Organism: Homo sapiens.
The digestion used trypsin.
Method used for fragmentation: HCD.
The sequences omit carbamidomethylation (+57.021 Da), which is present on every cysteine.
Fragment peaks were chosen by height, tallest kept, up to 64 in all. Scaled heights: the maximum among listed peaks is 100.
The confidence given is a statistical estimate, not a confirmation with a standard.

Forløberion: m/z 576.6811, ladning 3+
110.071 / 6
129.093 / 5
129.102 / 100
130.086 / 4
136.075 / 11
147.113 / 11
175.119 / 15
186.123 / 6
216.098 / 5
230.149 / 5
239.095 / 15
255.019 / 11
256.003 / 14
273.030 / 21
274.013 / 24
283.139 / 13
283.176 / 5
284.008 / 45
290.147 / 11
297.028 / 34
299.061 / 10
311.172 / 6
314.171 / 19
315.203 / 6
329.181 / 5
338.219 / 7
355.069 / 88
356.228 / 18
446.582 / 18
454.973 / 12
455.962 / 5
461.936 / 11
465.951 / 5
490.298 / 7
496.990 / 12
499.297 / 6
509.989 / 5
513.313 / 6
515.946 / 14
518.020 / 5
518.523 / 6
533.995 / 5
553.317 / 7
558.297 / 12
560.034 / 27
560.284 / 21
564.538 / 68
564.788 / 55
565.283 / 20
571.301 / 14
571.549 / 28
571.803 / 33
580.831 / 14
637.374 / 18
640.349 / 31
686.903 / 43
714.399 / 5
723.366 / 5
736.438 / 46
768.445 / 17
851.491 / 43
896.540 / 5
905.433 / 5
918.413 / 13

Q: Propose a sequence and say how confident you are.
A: GAKVVLYTKKSGAHLR (confidence 99%)

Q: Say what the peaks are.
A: 175.119: y_1, 553.317: y_5, 640.349: y_6, 768.445: y_7, 896.540: y_8, 499.297: y_9^2, 580.831: y_10^2, 637.374: y_11^2, 686.903: y_12^2, 736.438: y_13^2, 533.995: y_14^3, 356.228: b_4, 490.298: y_9-H2O^2, 338.219: b_4-H2O, 216.098: int. SGA, 110.071: immonium H, 136.075: immonium Y